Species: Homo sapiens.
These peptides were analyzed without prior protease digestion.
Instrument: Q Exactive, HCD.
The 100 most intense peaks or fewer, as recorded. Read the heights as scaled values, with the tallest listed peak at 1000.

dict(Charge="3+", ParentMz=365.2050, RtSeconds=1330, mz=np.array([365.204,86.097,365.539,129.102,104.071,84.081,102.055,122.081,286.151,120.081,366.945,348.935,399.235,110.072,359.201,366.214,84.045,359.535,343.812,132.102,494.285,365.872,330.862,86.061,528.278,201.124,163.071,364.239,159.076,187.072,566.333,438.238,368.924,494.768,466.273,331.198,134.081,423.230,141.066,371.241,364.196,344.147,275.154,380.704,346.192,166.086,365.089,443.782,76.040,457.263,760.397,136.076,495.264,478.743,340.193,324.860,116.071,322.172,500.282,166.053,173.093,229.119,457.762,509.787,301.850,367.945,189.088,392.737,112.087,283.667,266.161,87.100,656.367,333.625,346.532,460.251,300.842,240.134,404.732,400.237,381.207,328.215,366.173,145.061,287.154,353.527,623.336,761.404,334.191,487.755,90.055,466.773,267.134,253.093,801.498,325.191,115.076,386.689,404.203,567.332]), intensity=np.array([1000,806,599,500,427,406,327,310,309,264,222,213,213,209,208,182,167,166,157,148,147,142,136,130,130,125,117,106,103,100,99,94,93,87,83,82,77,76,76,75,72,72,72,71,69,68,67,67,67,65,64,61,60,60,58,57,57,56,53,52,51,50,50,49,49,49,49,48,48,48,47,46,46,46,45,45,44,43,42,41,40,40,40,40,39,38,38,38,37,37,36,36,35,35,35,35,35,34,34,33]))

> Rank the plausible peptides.
RELEKKFSG (confidence 99%)

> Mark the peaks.
y1 at 76.040, y2 at 163.071, y4 at 438.238, y5 at 566.333, y5(2+) at 283.667, y7(2+) at 404.732, b2 at 286.151, b3 at 399.235, b4 at 528.278, b5 at 656.367, b6(2+) at 392.737, b7(2+) at 466.273, b8(2+) at 509.787, y2-H2O at 145.061, y5-NH3(2+) at 275.154, y8-H2O(2+) at 460.251, b7-H2O(2+) at 457.263, a3 at 371.241, a4 at 500.282, parent-H2O(3+) at 359.201, parent(3+) at 365.204, imm. E-H2O at 84.045, imm. K-NH3 at 84.081, imm. L/I at 86.097, imm. E at 102.055, imm. R-NH3 at 112.087, imm. F at 120.081, imm. L/I isotope at 87.100, b2 isotope at 287.154, parent-H2O(3+) isotope at 359.535, parent(3+) isotope at 365.539, parent(3+) 2nd isotope at 365.872, b3 isotope at 400.237, b7-H2O(2+) isotope at 457.762, b7(2+) isotope at 466.773, y5 isotope at 567.332

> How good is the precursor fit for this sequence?
The calculated value is m/z 365.2049, and the resulting error is +0.4 ppm.

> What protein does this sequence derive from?
Small ribosomal subunit protein eS7 (RPS7, P62081), residues 81 to 89.

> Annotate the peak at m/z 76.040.
m/z: 76.040 | Ion: y1 | Description: the last residue (G), charge 1+

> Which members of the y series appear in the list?
y1, y2, y4, y5 and y7.